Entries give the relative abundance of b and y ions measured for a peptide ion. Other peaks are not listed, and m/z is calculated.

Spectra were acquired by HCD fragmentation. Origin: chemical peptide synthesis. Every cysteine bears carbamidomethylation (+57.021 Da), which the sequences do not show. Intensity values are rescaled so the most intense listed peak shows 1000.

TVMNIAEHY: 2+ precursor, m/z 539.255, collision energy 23
182.081 : 11 "y1";
201.123 : 473 "b2";
319.140 : 62 "y2";
332.164 : 44 "b3";
439.197 : 164 "y7^2";
446.207 : 42 "b4";
448.183 : 41 "y3";
448.718 : 12 "b8^2";
488.731 : 29 "y8^2";
519.220 : 206 "y4";
559.291 : 36 "b5";
630.328 : 6 "b6";
632.304 : 94 "y5";
746.347 : 234 "y6";
759.371 : 2 "b7";
877.387 : 1000 "y7";
896.429 : 8 "b8";
976.456 : 17 "y8"

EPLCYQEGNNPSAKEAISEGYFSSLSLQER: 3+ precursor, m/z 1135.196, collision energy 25
175.119 : 386 "y1";
432.220 : 183 "y3";
545.304 : 279 "y4";
632.336 : 494 "y5";
745.420 : 202 "y6";
832.452 : 411 "y7";
919.484 : 961 "y8";
1051.524 : 195 "y19^2";
1066.553 : 1000 "y9";
1100.050 : 575 "y20^2";
1229.616 : 476 "y10";
1242.604 : 382 "y23^2";
1286.638 : 999 "y11";
1307.125 : 390 "y24^2";
1371.154 : 189 "y25^2";
1415.680 : 315 "y12";
1452.686 : 351 "y26^2";
1502.712 : 974 "y13";
1615.796 : 445 "y14"

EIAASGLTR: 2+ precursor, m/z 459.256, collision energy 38
175.119 : 282 "y1";
243.134 : 149 "b2";
267.156 : 12 "y5^2";
276.167 : 113 "y2";
314.171 : 36 "b3";
385.208 : 6 "b4";
389.251 : 67 "y3";
446.272 : 398 "y4";
533.304 : 863 "y5";
604.341 : 532 "y6";
675.378 : 1000 "y7";
788.462 : 14 "y8"

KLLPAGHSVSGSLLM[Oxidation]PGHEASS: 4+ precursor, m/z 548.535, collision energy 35
106.050 : 410 "y1";
193.082 : 242 "y2";
242.186 : 178 "b2";
342.651 : 99 "y7^2";
355.270 : 379 "b3";
359.224 : 84 "b7^2";
402.740 : 170 "b8^2";
452.274 : 95 "b9^2";
495.790 : 100 "b10^2";
524.301 : 196 "b11^2";
530.221 : 216 "y5";
567.817 : 826 "b12^2";
580.382 : 73 "b6";
587.242 : 61 "y6";
600.326 : 37 "b18^3";
624.359 : 476 "b13^2";
643.340 : 53 "b19^3";
680.901 : 95 "b14^2";
684.295 : 1000 "y7";
717.441 : 52 "b7";
831.330 : 116 "y8";
903.541 : 51 "b9";
1134.627 : 121 "b12";
1247.711 : 45 "b13"

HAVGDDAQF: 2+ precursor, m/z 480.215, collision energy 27
166.086 : 651 "y1";
209.103 : 112 "b2";
294.145 : 75 "y2";
298.127 : 83 "b6^2";
308.172 : 88 "b3";
333.646 : 156 "b7^2";
365.193 : 33 "b4";
480.209 : 264 "y4";
480.220 : 264 "b5";
595.236 : 1000 "y5";
595.247 : 1000 "b6";
666.284 : 710 "b7";
794.343 : 491 "b8"

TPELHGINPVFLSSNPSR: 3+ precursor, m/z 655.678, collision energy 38
175.119 : 180 "y1";
180.106 : 14 "y3^2";
199.108 : 143 "b2";
262.151 : 21 "y2";
318.161 : 26 "b6^2";
328.150 : 35 "b3";
359.204 : 210 "y3";
374.703 : 30 "b7^2";
431.725 : 426 "b8^2";
441.234 : 32 "b4";
473.247 : 76 "y4";
480.251 : 285 "b9^2";
529.785 : 29 "b10^2";
560.279 : 289 "y5";
578.293 : 84 "b5";
609.317 : 16 "y11^2";
635.315 : 139 "b6";
647.311 : 671 "y6";
748.399 : 127 "b7";
760.395 : 433 "y7";
862.442 : 605 "b8";
907.463 : 1000 "y8";
1006.532 : 40 "y9";
1058.563 : 75 "b10";
1103.584 : 25 "y10";
1205.631 : 32 "b11"

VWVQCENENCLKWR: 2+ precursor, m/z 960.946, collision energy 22
175.119 : 175 "y1";
286.155 : 381 "b2";
361.198 : 494 "y2";
385.223 : 184 "b3";
768.838 : 591 "y11^2";
818.372 : 1000 "y12^2";
1045.441 : 175 "b8";
1119.536 : 273 "y8";
1408.610 : 201 "y10";
1560.693 : 188 "b12"